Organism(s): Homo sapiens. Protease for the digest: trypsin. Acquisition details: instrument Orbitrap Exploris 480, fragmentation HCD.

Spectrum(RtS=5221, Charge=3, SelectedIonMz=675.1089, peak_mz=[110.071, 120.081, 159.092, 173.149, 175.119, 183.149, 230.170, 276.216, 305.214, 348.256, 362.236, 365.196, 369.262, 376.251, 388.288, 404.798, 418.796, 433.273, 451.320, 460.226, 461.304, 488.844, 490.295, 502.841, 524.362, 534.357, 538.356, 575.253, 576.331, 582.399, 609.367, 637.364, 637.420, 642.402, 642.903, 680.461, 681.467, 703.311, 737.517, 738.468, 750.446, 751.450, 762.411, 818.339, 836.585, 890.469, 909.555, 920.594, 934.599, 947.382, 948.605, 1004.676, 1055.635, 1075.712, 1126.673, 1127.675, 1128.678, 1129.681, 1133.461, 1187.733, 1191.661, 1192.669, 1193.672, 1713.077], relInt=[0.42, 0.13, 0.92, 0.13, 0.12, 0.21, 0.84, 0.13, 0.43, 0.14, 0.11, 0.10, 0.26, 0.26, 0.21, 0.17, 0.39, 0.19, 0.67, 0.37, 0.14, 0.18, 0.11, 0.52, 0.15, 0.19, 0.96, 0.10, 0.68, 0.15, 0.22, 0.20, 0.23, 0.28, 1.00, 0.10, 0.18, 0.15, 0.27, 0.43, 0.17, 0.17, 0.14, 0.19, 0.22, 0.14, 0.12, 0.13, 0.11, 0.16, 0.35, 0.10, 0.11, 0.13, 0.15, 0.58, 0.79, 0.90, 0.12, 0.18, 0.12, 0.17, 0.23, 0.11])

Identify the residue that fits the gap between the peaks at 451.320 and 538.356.
The residue matching the gap of 87.036 is serine (S), residue mass 87.032.

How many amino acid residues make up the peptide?
Its length is 11 residues.

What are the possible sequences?
[TMTpro]-K[TMTpro]VPAAPITVSK[TMTpro]
Chance of being right: 0.99
Not ruled out: none

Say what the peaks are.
{"cleaved tag": 305.214, "b1^2": 369.262, "b2^2": 418.796, "y1": 451.320, "b4^2": 502.841, "y2": 538.356, "y3": 637.420, "b1": 737.517, "y4": 738.468, "b2": 836.585, "y6": 948.605, "b4": 1004.676, "b5": 1075.712, "y9": 1187.733}

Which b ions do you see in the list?
b1, b2, b4 and b5.

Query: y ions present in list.
y1, y2, y3, y4, y6 and y9.

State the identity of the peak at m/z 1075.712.
For m/z 1075.712, the assignment is b5: the first 5 residues (KVPAA), charge 1+.

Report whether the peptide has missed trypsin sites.
The sequence shows 1: after K1.